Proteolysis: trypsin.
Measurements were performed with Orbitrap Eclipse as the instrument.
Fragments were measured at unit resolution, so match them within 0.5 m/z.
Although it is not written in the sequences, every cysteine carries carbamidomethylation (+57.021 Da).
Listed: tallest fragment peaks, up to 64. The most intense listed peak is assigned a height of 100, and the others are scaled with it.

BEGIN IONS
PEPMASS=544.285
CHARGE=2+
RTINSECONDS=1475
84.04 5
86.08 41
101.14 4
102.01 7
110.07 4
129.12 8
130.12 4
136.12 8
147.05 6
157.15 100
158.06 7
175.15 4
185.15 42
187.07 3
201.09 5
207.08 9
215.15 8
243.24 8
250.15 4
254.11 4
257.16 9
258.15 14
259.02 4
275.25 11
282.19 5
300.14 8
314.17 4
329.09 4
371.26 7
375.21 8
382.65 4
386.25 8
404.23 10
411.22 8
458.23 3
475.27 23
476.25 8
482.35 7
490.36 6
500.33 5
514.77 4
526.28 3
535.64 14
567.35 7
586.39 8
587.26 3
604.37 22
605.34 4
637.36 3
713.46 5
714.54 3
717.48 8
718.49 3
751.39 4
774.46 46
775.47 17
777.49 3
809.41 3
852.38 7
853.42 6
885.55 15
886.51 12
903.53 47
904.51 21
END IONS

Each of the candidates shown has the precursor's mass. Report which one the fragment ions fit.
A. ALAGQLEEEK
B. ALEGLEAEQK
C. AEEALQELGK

(B)

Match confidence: confident
Peak assignments: {"86.08": "immonium L/I", "129.12": "y(1)-H2O", "147.05": "y(1)", "157.15": "a(2)", "185.15": "b(2)", "257.16": "y(2)-H2O", "258.15": "y(2)-NH3", "275.25": "y(2)", "314.17": "b(3)", "371.26": "b(4)", "386.25": "y(3)-H2O", "404.23": "y(3)", "458.23": "y(4)-NH3", "475.27": "y(4)", "476.25": "y(4) iso1", "535.64": "precursor-H2O²⁺", "586.39": "y(5)-H2O", "604.37": "y(5)", "605.34": "y(5) iso1", "717.48": "y(6)", "718.49": "y(6) iso1", "774.46": "y(7)", "775.47": "y(7) iso1", "885.55": "y(8)-H2O", "903.53": "y(8)", "904.51": "y(8) iso1"}